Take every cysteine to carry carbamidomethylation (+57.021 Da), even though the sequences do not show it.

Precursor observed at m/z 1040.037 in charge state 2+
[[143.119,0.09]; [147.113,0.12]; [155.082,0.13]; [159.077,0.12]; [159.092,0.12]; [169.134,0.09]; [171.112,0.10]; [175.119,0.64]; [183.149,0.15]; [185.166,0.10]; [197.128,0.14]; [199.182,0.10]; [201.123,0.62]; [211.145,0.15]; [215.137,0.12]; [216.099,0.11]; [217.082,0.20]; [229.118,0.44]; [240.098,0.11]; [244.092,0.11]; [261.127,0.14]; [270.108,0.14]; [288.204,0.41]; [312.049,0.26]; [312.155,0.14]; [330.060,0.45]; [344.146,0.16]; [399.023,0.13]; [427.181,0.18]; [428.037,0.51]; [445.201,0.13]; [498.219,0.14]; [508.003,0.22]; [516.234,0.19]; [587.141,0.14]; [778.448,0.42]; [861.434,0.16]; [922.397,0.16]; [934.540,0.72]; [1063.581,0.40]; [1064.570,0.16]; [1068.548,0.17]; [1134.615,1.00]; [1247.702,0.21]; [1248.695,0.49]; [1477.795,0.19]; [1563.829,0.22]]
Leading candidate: DLDTASTQLAEGVYEVVLR
How sure: 0.99
Modified residues: none | Chemical formula: C90H147N23O33 | Monoisotopic mass: 2078.0532 Da | Source protein: Protein-export protein SecB (secB, A6TFK4) | Measured neutral mass: 2078.059 Da | Peptide ends: one end was not made by the enzyme
Assignments: 175.119 y1 | 288.204 y2 | 778.448 y6 | 934.540 y8 | 1063.581 y9 | 1134.615 y10 | 1247.702 y11 | 1563.829 y14 | 229.118 b2 | 344.146 b3 | 516.234 b5 | 427.181 b4-H2O | 498.219 b5-H2O | 201.123 a2 | 159.077 internal-AS | 217.082 internal-DT

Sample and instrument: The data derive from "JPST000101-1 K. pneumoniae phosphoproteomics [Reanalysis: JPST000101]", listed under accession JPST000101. Sample species: Klebsiella pneumoniae. The protease here was trypsin. Acquisition instrument: TripleTOF 5600.